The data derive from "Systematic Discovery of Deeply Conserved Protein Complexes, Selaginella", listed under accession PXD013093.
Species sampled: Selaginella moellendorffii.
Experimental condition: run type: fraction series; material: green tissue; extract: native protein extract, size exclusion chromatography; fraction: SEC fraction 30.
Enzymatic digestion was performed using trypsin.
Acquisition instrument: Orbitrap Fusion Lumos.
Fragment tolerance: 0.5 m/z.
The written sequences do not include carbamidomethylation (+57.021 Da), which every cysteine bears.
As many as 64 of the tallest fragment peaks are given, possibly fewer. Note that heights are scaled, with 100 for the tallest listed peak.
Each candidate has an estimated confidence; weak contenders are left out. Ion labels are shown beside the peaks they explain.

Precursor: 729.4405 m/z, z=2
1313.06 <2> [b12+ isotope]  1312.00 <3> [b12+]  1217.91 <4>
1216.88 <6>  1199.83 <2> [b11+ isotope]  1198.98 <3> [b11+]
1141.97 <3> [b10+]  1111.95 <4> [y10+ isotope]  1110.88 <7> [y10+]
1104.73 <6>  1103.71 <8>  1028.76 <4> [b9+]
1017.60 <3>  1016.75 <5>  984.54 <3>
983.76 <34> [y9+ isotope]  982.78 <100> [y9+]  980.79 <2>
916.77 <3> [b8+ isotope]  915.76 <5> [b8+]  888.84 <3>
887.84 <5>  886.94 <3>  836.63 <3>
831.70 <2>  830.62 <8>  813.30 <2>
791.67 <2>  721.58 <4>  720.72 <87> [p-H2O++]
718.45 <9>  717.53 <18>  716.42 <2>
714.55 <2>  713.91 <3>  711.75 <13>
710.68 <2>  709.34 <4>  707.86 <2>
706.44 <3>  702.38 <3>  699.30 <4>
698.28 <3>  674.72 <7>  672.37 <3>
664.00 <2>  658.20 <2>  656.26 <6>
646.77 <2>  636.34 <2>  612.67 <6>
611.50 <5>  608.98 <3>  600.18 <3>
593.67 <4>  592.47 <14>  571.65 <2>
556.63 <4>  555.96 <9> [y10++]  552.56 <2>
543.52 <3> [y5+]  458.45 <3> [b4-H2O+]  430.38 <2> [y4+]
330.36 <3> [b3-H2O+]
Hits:
- FSIKPNVEILGLK 0.99
Modified residues: none | Theoretical neutral mass: 1456.8654 Da | Mass error: +0.8 ppm | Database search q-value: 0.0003 | Order not shown by the fragments: F1-I3, P5-E8